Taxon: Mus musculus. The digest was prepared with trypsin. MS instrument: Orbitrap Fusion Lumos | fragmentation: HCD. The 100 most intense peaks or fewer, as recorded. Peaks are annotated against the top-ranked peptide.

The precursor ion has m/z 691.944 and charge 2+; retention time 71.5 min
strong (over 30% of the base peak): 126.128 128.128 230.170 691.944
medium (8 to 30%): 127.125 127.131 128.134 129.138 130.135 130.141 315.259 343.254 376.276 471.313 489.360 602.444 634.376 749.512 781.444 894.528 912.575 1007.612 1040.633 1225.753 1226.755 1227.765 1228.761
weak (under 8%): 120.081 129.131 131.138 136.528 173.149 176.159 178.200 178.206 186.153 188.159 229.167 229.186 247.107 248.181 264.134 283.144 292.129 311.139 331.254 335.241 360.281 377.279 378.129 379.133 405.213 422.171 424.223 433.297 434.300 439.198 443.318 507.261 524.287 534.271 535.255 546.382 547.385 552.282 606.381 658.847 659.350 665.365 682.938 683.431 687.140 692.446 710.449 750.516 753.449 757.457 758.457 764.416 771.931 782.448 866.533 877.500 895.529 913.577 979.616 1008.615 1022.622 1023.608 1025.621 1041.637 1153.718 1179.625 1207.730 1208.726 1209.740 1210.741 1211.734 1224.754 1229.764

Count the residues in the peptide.
Residues: 7.

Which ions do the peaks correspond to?
120.08 immonium F, 126.13 reporter, 127.13 reporter, 127.13 reporter, 128.13 reporter, 128.13 reporter, 129.13 reporter, 129.14 reporter, 130.14 reporter, 130.14 reporter, 131.14 reporter, 230.17 intact tag, 264.13 internal QY-CO, 283.14 internal YF-CO, 292.13 internal QY, 311.14 internal YF, 315.26 a1, 343.25 b1, 376.28 y1, 377.28 y1 isotope, 424.22 internal YFL, 439.20 internal QYF, 443.32 a2, 471.31 b2, 489.36 y2, 552.28 internal QYFL, 602.44 y3, 606.38 a3, 634.38 b3, 682.94 precursor-H2O^2, 683.43 precursor-NH3^2, 691.94 precursor^2, 692.45 precursor^2 isotope, 749.51 y4, 750.52 y4 isotope, 753.45 a4, 764.42 b4-NH3, 781.44 b4, 782.45 b4 isotope, 866.53 a5, 877.50 b5-NH3, 894.53 b5, 895.53 b5 isotope, 912.58 y5, 913.58 y5 isotope, 979.62 a6, 1007.61 b6, 1008.62 b6 isotope, 1023.61 y6-NH3, 1040.63 y6, 1041.64 y6 isotope

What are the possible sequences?
[TMT6plex]-LQYFLIK[TMT6plex], 95%

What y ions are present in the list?
y1, y2, y3, y4, y5 and y6.

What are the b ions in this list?
b1, b2, b3, b4, b5 and b6.

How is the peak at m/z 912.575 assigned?
It is y5 at m/z 912.575: the last 5 residues (YFLIK), charge 1+.

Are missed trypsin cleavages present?
Zero.